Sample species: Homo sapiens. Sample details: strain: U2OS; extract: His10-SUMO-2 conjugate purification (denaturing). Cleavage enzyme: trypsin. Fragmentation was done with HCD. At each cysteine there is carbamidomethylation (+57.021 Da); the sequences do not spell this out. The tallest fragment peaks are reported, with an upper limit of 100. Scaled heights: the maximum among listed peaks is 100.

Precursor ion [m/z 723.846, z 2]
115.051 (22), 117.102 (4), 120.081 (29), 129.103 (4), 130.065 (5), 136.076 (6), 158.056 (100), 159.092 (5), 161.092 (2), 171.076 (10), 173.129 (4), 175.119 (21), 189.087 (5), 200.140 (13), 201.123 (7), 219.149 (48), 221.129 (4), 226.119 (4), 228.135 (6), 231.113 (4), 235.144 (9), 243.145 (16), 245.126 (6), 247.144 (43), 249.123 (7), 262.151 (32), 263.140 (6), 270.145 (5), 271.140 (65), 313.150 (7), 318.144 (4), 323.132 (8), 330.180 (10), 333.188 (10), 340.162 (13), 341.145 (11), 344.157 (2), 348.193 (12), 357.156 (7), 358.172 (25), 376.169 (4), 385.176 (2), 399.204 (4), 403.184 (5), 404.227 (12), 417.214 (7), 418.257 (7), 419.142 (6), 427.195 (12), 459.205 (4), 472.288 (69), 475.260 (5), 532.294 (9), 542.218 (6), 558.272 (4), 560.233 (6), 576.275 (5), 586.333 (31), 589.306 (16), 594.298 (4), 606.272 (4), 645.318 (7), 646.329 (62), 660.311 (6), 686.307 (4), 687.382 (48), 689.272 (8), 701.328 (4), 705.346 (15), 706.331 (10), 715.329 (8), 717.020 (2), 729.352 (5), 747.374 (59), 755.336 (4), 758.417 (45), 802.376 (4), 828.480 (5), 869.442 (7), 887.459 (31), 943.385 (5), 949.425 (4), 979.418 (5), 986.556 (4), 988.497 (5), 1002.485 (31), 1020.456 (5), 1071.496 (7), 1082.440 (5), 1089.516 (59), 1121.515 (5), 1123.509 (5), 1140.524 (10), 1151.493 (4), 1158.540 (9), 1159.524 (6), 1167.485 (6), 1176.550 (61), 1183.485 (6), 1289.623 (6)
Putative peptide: [Carbamyl]-NLSSDEATNPISR (confidence 99%)
Calculated monoisotopic mass: 1445.6746 Da
Bonds covered: 11 of 12
Protein: FMR1-interacting protein NUFIP2 (NUFIP2, Q7Z417)
Protein positions: 110-122
Organism: Homo sapiens
Neutral mass: 1445.677 Da
Residues the ladder does not order: P10-I11
Ions assigned: {"158.056": "b1", "173.129": "int(LS-CO)", "175.119": "y1", "201.123": "int(LS)", "243.145": "a2", "245.126": "y2-NH3", "262.151": "y2", "271.140": "b2", "313.150": "int(TNP)", "330.180": "a3", "340.162": "b3-H2O", "341.145": "b3-NH3", "358.172": "b3", "403.184": "int(LSSD)", "419.142": "int(SSDE)", "427.195": "b4-H2O", "472.288": "y4", "542.218": "b5-H2O", "560.233": "b5", "586.333": "y5", "645.318": "y12^2", "687.382": "y6", "689.272": "b6", "715.329": "p-NH3^2", "758.417": "y7", "869.442": "y8-H2O", "887.459": "y8", "1002.485": "y9", "1089.516": "y10", "1158.540": "y11-H2O", "1159.524": "y11-NH3", "1176.550": "y11", "1289.623": "y12"}